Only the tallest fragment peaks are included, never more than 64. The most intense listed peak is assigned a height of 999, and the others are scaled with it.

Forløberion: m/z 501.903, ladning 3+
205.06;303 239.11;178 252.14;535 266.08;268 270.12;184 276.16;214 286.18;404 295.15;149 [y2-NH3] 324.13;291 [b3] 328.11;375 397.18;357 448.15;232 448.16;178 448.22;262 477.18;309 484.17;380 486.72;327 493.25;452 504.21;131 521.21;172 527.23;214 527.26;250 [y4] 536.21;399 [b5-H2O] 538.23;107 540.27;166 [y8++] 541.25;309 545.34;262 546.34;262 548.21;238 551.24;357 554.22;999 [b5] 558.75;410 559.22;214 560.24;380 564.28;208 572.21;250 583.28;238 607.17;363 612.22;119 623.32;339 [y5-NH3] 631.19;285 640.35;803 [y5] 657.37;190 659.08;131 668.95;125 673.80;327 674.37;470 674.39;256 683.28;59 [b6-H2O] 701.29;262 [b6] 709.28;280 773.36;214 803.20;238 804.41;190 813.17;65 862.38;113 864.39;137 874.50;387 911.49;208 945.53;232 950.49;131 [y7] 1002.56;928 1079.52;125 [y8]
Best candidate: DAHTEFYLNTHR [99%]
PTMs: none | Molecular formula: C66H94N20O21 | Theoretical neutral mass: 1502.6902 Da | Bonds covered: 6 of 11 | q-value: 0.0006 | Observed mass: 1502.687 Da | Stretches of unproven order: D1-H3, N9-R12
Probably co-isolated: LNEM[+15.9949]GATVEELKR/3 at m/z 502.59, with b4 504.21, y4 545.34, y7 874.50, y8 945.53, y9 1002.56

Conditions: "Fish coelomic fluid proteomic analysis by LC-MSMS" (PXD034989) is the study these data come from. enzyme=trypsin. MS/MS acquired on timsTOF Pro.